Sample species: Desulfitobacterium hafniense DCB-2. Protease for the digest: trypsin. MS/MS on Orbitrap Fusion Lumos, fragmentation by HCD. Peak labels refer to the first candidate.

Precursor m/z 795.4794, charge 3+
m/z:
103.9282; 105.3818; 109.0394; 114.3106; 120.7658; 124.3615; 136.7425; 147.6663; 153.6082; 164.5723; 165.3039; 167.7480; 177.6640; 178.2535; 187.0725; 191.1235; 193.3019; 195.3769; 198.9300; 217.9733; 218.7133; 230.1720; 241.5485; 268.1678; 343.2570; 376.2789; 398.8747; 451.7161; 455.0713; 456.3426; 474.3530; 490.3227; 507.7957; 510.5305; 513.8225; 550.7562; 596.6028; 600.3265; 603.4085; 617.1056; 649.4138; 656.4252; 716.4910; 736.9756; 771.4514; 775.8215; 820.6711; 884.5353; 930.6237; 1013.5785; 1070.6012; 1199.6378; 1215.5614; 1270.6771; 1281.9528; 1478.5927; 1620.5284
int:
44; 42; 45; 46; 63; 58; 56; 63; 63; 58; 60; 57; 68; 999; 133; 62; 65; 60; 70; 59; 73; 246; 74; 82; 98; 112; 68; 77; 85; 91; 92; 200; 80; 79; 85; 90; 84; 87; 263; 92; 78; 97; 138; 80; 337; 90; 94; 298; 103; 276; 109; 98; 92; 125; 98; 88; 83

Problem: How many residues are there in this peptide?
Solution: 18 residues in total.

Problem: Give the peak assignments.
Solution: 376.28 y(1) +K(+229.16) | 490.32 y(2) +N | 603.41 y(3) +L | 716.49 y(4) +I | 930.62 y(6) +TL | 343.26 b(1) +(+229.16)-I | 456.34 b(2) +I | 656.43 b(4) +AE | 771.45 b(5) +D | 884.54 b(6) +I | 1013.58 b(7) +E | 1070.60 b(8) +G | 1199.64 b(9) +E | 1270.68 b(10) +A | 230.17 intact tag

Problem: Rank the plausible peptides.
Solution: (+229.16)-IIAEDIEGEALATLILNK(+229.16)
Assignment confidence: very high, 99%

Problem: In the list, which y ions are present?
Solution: y1, y2, y3, y4 and y6.

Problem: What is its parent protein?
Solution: Chaperonin GroEL (groEL, B8FNT7), residues 247 to 264.

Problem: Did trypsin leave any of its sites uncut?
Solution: No site was missed.

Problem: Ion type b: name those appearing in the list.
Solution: b1, b2, b4, b5, b6, b7, b8, b9 and b10.